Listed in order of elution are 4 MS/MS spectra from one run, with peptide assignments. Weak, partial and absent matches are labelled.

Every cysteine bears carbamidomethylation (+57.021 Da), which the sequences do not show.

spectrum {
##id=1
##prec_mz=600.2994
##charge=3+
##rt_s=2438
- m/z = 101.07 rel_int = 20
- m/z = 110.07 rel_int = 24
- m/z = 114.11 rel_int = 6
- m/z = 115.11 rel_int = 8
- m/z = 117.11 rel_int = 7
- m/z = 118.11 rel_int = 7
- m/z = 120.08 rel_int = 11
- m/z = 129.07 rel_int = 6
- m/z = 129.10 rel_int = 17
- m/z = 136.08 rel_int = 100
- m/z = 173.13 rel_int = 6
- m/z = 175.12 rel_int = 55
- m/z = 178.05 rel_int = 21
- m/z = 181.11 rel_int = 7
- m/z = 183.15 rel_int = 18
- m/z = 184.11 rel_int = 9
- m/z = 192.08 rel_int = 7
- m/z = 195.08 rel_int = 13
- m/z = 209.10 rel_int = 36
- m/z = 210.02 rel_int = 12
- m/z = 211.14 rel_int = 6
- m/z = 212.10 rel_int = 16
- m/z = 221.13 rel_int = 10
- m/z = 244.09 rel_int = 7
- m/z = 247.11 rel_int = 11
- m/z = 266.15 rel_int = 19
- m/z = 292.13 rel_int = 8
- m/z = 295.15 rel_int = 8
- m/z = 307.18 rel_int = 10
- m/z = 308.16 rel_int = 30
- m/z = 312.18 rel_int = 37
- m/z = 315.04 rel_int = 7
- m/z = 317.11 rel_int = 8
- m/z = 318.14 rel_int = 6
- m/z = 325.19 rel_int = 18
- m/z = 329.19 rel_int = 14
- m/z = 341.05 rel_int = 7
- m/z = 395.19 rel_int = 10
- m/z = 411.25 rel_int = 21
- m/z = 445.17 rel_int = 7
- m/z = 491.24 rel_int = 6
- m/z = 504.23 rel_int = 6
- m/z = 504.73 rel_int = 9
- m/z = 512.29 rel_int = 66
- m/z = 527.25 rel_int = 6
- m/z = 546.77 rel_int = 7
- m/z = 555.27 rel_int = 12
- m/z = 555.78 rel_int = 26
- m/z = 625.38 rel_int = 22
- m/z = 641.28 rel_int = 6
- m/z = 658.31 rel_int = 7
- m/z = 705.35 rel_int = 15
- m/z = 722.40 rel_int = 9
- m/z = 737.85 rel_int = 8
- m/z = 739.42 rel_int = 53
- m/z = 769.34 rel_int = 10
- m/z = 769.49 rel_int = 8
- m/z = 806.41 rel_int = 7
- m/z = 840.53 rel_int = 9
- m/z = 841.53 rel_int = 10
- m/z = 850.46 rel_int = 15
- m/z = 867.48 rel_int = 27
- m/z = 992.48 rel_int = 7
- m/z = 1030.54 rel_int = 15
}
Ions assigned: y1 +R (175.12) | y2 +H (312.18) | y3 +V (411.25) | y4 +T (512.29) | y5 +I (625.38) | y6 +N (739.42) | y7 +Q (867.48) | y8 +Y (1030.54) | y13++ (737.85) | b2 +NP (212.10) | b3 +L (325.19) | b7 (641.28) | b8 +Q (769.34) | y2-NH3 (295.15) | y6-NH3 (722.40) | y7-NH3 (850.46) | b2-NH3 (195.08) | b3-H2O (307.18) | b3-NH3 (308.16) | b4-NH3 (395.19) | a2 (184.11) | int PL-CO (183.15) | int PL (211.14) | int DQ (244.09) | int QY (292.13) | int SGGD (317.11) | int PLSGGD (527.25) | Q immonium (101.07) | H immonium (110.07) | Y immonium (136.08)
Candidates, best first:
* NPLSGGDQYQNITVHR | 99%
Modifications: none | Molecular formula: C76H119N25O26 | Theoretical neutral mass: 1797.8758 Da | Matched intensity: 64% | From protein: X-ray repair cross-complementing protein 5 (XRCC5, P13010) | Location: 66-81

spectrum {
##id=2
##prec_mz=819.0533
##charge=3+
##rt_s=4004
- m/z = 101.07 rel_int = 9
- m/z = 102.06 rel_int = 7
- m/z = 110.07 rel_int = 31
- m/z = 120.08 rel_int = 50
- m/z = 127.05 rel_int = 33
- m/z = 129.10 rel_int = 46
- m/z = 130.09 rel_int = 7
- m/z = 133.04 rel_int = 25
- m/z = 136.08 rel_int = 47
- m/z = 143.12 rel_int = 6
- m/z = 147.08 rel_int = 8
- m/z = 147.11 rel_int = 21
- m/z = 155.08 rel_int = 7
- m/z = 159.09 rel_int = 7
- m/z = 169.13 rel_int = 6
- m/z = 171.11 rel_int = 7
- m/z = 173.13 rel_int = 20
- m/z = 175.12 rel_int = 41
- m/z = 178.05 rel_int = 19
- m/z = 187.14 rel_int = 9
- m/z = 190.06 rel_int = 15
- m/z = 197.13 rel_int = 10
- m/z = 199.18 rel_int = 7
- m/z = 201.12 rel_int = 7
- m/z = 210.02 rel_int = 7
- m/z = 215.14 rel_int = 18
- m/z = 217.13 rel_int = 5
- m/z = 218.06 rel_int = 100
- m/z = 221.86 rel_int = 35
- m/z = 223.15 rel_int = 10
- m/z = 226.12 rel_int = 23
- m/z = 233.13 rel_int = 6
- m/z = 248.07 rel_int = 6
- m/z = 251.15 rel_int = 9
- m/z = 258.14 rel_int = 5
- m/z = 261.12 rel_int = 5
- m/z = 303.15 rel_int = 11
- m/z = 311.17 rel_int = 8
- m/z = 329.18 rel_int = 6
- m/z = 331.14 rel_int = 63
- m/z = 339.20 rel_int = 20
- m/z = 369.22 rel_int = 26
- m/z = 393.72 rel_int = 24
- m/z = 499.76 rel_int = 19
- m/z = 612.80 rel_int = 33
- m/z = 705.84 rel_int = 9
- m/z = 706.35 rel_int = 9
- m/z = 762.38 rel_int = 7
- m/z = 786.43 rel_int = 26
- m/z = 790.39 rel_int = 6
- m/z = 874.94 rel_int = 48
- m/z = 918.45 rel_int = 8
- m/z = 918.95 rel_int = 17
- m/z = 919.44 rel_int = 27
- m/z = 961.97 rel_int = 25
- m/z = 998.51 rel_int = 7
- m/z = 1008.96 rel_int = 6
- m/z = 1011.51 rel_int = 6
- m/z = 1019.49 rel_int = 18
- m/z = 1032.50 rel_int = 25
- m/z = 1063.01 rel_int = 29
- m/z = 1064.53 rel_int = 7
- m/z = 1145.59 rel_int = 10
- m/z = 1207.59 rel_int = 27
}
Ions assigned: y1 +R (175.12) | y3 +PP (369.22) | y6 +FRN (786.43) | y6++ (393.72) | y8 +PD (998.51) | y8++ (499.76) | y10++ +PE (612.80) | y11++ +W (705.84) | y12++ +L (762.38) | y14++ +PQ (874.94) | y15++ +S (918.45) | y16++ +S (961.97) | y17++ +D (1019.49) | y18++ +S (1063.01) | b2 +CG (218.06) | b3 +L (331.14) | y10-NH3 (1207.59) | a1 (133.04) | a2 (190.06) | a3 (303.15) | int GL-CO (143.12) | int GL (171.11) | int LS-CO (173.13) | int LS (201.12) | int PQ (226.12) | int GLS (258.14) | int PQL (339.20) | Q immonium (101.07) | E immonium (102.06) | F immonium (120.08) | W immonium (159.09) | y11++ 13C (706.35) | y15++ 13C (918.95)
Candidates, best first:
* CGLSDSSPQLWPEPDFRNPPR | 99%
Modifications: only the fixed ones | Molecular formula: C107H159N31O34S | Theoretical neutral mass: 2454.1386 Da | Matched intensity: 62% | From protein: Dimethyladenosine transferase 2, mitochondrial (TFB2M, Q9H5Q4) | Location: 42-62

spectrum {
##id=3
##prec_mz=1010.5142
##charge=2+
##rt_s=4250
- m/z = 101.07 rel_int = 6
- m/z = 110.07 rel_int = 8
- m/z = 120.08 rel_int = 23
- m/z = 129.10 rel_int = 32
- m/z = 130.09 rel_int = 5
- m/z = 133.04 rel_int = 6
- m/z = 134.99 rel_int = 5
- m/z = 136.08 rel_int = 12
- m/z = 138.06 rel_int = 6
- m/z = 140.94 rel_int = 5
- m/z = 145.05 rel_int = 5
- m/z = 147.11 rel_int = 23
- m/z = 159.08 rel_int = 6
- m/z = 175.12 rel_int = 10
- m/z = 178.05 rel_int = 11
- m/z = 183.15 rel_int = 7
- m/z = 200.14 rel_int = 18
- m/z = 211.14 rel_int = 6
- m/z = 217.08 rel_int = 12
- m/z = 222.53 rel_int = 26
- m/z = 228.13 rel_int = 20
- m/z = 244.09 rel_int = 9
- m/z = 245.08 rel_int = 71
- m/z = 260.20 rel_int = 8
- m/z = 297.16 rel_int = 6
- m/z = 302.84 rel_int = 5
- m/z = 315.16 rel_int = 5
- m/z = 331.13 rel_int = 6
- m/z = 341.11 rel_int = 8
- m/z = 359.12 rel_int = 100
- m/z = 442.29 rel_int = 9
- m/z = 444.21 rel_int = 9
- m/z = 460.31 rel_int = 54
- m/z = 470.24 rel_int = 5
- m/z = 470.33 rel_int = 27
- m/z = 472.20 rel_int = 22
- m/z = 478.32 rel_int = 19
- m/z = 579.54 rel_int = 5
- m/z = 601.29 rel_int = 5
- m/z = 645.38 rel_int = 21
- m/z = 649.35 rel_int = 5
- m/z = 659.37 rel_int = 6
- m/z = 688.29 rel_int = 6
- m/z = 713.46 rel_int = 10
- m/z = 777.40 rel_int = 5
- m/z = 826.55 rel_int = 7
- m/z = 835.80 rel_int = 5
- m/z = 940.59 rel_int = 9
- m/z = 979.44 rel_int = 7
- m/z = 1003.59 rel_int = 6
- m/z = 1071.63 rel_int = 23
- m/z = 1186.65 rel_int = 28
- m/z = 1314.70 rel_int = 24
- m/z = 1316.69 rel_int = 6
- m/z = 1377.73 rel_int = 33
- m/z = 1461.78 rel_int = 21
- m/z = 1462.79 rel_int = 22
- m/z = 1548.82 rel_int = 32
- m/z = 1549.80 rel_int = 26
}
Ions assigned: y1 +K (147.11) | y2 +L (260.20) | y4 +PL (470.33) | y6 +SR (713.46) | y7 +L (826.55) | y8 +N (940.59) | y9 +M (1071.63) | y12 +FQD (1461.78) | y13 +S (1548.82) | b2 +DE (245.08) | b3 +N (359.12) | b4 +L (472.20) | y1-H2O (129.10) | y1-NH3 (130.09) | y11-NH3++ (649.35) | b3-H2O (341.11) | b6-H2O (688.29) | a2 (217.08) | a3 (331.13) | a4 (444.21) | int PL-CO (183.15) | int NL-CO (200.14) | int PL (211.14) | int NL (228.13) | int EN (244.09) | int NLS-H2O (297.16) | int NLS (315.16) | Q immonium (101.07) | F immonium (120.08) | y12 13C (1462.79)
Candidates, best first:
* DENLSFQDMNLSRPLLK | 99%
Modifications: none | Molecular formula: C87H142N24O29S | Theoretical neutral mass: 2019.0095 Da | Matched intensity: 60% | From protein: Probable ATP-dependent RNA helicase DDX27 (DDX27, Q96GQ7) | Location: 184-200

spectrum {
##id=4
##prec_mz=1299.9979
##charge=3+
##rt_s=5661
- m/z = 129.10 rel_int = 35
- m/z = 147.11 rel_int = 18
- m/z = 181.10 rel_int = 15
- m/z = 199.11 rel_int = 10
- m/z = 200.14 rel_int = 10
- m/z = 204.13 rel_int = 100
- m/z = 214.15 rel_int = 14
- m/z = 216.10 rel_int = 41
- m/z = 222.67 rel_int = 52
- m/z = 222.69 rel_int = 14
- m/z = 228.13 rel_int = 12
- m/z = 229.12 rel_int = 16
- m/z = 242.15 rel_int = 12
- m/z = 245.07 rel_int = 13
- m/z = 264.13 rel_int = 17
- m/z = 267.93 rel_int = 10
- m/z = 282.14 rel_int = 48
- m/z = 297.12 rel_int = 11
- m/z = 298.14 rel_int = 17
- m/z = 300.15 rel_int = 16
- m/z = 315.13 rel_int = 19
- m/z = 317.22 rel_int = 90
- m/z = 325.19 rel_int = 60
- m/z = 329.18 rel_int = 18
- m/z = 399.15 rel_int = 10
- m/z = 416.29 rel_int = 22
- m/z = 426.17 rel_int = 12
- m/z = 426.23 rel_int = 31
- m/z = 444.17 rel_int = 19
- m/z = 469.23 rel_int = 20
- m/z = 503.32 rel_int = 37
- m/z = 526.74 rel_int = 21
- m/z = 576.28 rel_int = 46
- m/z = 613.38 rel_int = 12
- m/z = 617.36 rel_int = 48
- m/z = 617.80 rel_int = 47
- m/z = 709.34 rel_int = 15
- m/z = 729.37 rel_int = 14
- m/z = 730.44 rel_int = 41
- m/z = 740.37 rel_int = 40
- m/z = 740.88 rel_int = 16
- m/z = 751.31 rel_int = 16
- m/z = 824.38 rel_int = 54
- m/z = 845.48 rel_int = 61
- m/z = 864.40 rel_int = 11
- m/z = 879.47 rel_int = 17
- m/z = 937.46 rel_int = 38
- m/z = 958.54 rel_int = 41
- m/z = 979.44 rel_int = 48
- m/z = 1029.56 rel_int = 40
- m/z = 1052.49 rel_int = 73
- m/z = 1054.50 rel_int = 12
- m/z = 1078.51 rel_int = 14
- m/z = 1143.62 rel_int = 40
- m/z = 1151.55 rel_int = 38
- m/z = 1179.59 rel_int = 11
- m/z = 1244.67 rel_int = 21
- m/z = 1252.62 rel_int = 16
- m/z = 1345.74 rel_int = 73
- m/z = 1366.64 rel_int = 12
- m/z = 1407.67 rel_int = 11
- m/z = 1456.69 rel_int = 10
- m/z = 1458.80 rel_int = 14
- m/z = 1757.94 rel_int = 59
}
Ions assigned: y1 +K (147.11) | y2 +G (204.13) | y3 +L (317.22) | y4 +V (416.29) | y5 +S (503.32) | y6 +N (617.36) | y7 +L (730.44) | y1-H2O (129.10) | y19-NH3++ (1029.56) | int GGL (228.13) | int TLN (329.18)
Candidates, best first:
* [Acetyl]-WGGLHSRVADETDLPFITWDTLINSSLTLNSVLGK | 60%

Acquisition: Taxonomy: Homo sapiens. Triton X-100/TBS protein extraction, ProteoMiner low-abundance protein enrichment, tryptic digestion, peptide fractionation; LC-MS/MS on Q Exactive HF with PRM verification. Sample details: material: colon tissue; method: LC-MS/MS, Q Exactive HF. For these spectra the fragmentation method was HCD.